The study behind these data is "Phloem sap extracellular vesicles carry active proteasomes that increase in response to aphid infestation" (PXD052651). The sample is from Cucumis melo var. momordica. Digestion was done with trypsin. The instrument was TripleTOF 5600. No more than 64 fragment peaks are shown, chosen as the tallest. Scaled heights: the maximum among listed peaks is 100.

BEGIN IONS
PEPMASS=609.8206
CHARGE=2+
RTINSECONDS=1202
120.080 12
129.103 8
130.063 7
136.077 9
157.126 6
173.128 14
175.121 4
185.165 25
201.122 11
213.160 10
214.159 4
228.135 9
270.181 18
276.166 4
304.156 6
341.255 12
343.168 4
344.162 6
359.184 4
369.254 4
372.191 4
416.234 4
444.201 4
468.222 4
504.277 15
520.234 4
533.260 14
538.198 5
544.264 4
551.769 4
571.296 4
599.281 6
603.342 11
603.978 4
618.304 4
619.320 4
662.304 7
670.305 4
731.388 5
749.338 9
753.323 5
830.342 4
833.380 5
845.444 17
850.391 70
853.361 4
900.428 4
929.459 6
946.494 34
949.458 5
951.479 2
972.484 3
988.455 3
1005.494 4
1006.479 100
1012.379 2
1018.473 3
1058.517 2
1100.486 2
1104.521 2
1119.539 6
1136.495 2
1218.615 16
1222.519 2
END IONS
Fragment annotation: y1 +R at 175.121, y5 at 533.260, y6 +E at 662.304, y7 +S at 749.338, y8 +T at 850.391, y9 +V at 949.458, y10 +G at 1006.479, b2 +VI at 213.160, b3 +G at 270.181, b4 +V at 369.254, y8-NH3 at 833.380, y10-H2O at 988.455, y11-NH3++ at 551.769, a2 at 185.165, a4 at 341.255, internal-VT-CO at 173.128, internal-VT at 201.122
Proposed sequence: VIGVTSEGETAR, probability 0.99
Modified residues: none; Theoretical neutral mass: 1217.6252 Da; Precursor mass error: +1.2 ppm; Share of listed intensity explained: 53%; Backbone bonds with an ion: 7 of 11; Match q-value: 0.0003; Measured neutral mass: 1217.627 Da; Residues whose order the peaks leave open: V1-I2, G8-A11